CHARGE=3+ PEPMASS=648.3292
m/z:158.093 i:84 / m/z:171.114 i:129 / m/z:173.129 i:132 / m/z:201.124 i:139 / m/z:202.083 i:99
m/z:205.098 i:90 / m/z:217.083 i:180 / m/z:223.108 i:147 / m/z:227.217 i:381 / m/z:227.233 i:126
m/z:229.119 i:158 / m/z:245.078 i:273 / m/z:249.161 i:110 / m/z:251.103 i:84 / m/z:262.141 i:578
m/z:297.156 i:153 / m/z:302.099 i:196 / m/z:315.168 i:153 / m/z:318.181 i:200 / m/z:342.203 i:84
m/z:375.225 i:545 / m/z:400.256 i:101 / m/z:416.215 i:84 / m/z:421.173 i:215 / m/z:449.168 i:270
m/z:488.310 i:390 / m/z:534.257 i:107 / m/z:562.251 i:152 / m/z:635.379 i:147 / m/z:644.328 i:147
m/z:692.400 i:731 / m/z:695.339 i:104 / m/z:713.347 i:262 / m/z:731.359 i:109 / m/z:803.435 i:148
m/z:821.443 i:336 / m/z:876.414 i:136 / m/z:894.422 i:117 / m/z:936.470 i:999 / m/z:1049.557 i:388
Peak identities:
ion	m/z
b2	171.114
internal-SL-CO	173.129
internal-SL	201.124
internal-GGS	202.083
internal-GF	205.098
internal-TD	217.083
internal-SY-CO	223.108
internal-LD	229.119
internal-DE	245.078
internal-SY	251.103
y2	262.141
b4-H2O	297.156
internal-DEG	302.099
b4	315.168
internal-GFL	318.181
internal-LLD	342.203
y3	375.225
internal-DEGF	449.168
y4	488.310
y5	635.379
b7	644.328
y6	692.400
b8-H2O	713.347
b8	731.359
y7-H2O	803.435
y7	821.443
b9-H2O	876.414
b9	894.422
y8	936.470
y9	1049.557
Suggested sequence: LGGSLTDSYLDEGFLLDK
Confidence in the match: secure
Elemental formula: C87H135N19O31
Mass error: +4.4 ppm
Intensity explained: 84%
Backbone bonds with an ion: 12 of 17
Species: Danio rerio

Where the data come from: The origin of the sample is Danio rerio. The proteins underwent trypsin digestion. MS2 fragmentation method: HCD.